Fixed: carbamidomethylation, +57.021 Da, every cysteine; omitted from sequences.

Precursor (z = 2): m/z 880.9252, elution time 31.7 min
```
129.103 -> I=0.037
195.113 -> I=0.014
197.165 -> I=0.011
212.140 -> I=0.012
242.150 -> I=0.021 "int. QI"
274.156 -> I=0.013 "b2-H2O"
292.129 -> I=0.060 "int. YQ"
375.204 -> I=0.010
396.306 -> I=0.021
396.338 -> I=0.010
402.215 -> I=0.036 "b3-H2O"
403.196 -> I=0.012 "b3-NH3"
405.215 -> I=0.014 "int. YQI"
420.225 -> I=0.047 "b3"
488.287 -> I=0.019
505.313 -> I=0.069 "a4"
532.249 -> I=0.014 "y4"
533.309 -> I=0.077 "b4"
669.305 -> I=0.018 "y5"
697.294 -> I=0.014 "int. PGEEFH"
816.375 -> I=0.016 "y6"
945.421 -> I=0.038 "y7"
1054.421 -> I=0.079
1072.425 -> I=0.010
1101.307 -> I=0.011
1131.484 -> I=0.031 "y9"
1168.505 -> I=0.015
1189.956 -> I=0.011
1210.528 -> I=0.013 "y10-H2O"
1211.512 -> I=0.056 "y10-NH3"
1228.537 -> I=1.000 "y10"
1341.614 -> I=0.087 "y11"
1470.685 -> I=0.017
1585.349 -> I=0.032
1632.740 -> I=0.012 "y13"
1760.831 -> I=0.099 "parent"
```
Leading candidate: KYQIPGEEFHQNDR - firm
PTMs: none
Explained intensity: 85%
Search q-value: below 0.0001
Protein: Transcription termination/antitermination protein NusA (nusA, A0A0B7GWF1)
Position in protein: 162-175
Measured neutral mass: 1759.836 Da

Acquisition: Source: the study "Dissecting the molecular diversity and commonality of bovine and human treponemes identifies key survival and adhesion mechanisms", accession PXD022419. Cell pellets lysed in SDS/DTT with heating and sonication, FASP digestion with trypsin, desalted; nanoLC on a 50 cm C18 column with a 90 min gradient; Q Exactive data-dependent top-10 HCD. The sample: organism: Treponema phagedenis; material: cell pellet. Digested with trypsin. Recorded on Q Exactive.